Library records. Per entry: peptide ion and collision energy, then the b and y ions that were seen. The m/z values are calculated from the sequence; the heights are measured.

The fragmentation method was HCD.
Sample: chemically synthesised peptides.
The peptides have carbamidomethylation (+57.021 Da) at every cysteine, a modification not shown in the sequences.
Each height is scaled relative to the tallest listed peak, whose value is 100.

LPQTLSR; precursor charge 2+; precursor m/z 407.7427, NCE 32
175.119 12 y1
211.144 5 b2
262.151 8 y2
302.674 1 y5++
339.203 1 b3
351.201 100 y6++
375.235 11 y3
440.250 1 b4
476.283 66 y4
604.341 63 y5
701.394 30 y6

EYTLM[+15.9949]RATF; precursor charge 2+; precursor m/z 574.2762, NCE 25
166.086 100 y1
267.134 19 y2
293.113 8 b2
377.699 5 y6++
428.223 7 y7++
494.272 8 y4
641.308 18 y5
754.392 19 y6
855.439 35 y7
881.419 8 b7

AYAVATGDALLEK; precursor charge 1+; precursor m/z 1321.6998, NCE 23
502.324 23 y4
573.361 100 y5
745.409 20 y7
820.384 52 b9
846.457 41 y8
917.494 34 y9
933.468 86 b10
1016.562 14 y10
1046.552 95 b11
1087.599 16 y11
1175.594 74 b12

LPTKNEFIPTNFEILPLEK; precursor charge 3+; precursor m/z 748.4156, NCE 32
147.113 6 y1
211.144 10 b2
276.155 10 y2
312.192 3 b3
342.190 1 b6++
389.239 4 y3
415.724 12 b7++
440.287 4 b4
472.266 2 b8++
486.292 100 y4
494.789 1 y8++
520.792 1 b9++
554.330 2 b5
599.376 30 y5
628.338 2 b11++
650.861 30 y11++
683.372 8 b6
701.872 3 b12++
707.403 2 y12++
712.460 29 y6
766.393 2 b13++
830.441 49 b7
841.503 28 y7
943.525 61 b8
988.571 17 y8
1065.578 1 y18++
1102.614 17 y9
1141.625 2 b10
1203.662 9 y10
1255.668 2 b11
1300.715 17 y11

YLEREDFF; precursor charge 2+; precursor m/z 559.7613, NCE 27
166.086 79 y1
277.155 19 b2
313.155 18 y2
403.688 15 b6++
477.222 5 b7++
478.230 2 y7++
562.298 5 b4
691.341 5 b5
713.325 11 y5
806.368 78 b6
842.368 100 y6
953.436 92 b7
955.452 40 y7

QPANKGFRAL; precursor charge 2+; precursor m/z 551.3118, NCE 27
132.102 15 y1
203.139 8 y2
226.119 15 b2
297.156 14 b3
359.240 7 y3
403.238 13 y7++
438.756 17 y8++
485.764 23 b9++
487.283 23 y9++
506.309 8 y4
563.330 100 y5
691.425 29 y6
805.468 19 y7
876.505 34 y8

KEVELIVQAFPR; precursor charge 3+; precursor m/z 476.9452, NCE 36
136.589 1 y2++
175.119 20 y1
210.124 3 y3++
243.632 1 b4++
258.145 13 b2
272.172 43 y2
300.174 1 b5++
309.672 1 y5++
357.213 12 b3
359.206 2 y6++
419.240 32 y3
486.256 17 b4
490.277 100 y4
599.340 66 b5
618.336 92 y5
712.424 47 b6
717.404 38 y6
811.492 6 b7
830.488 2 y7

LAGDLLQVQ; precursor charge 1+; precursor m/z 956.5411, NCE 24
147.076 9 y1
185.128 1 b2
242.150 9 b3
246.145 14 y2
357.177 34 b4
374.203 41 y3
470.261 60 b5
487.287 25 y4
583.345 54 b6
600.372 17 y5
711.404 89 b7
715.398 1 y6
772.420 7 y7
810.472 100 b8
843.457 2 y8

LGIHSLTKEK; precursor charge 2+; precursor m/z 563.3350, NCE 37
147.113 49 y1
171.113 13 b2
276.155 29 y2
284.197 2 b3
404.250 18 y3
421.740 100 y7++
425.761 3 b8++
478.282 13 y8++
490.282 26 b9++
505.298 26 y4
506.793 34 y9++
508.288 27 b5
618.382 22 y5
621.372 12 b6
705.414 100 y6
722.420 14 b7
842.473 51 y7
850.515 8 b8
955.557 4 y8
979.557 5 b9
1012.579 8 y9

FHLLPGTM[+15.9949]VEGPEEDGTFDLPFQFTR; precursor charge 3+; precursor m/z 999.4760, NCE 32
175.119 19 y1
276.167 6 y2
285.135 29 b2
398.211 54 y6++
398.219 54 b3
423.235 12 y3
511.303 21 b4
551.294 10 y4
698.362 10 y5
766.425 4 b7
795.415 100 y6
908.499 41 y7
913.460 10 b8
928.429 5 y16++
1012.528 7 b9
1023.526 29 y8
1141.571 19 b10
1170.594 32 y9
1198.593 6 b11
1271.642 7 y10
1328.663 20 y11
1443.690 9 y12
1572.733 5 y13

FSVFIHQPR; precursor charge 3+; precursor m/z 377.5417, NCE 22
175.119 1 y1
235.108 13 b2
269.148 17 y4++
272.172 12 y2
325.690 16 y5++
334.176 14 b3
366.197 2 b6++
399.224 54 y6++
400.230 22 y3
448.759 54 y7++
492.275 100 y8++
537.289 33 y4
650.373 14 y5
731.388 1 b6
797.442 12 y6

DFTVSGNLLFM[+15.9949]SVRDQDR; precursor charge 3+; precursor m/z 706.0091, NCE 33
175.119 25 y1
263.103 32 b2
364.150 24 b3
418.204 22 y3
463.219 1 b4
533.231 3 y4
585.272 5 y9++
641.814 7 y10++
698.356 5 y11++
755.378 6 y12++
783.888 30 y13++
827.404 100 y14++
876.939 34 y15++
927.462 34 y16++

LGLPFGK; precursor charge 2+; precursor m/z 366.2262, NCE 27
171.113 16 b2
204.134 16 y2
284.197 4 b3
351.203 10 y3
448.255 100 y4
561.340 4 y5
618.361 63 y6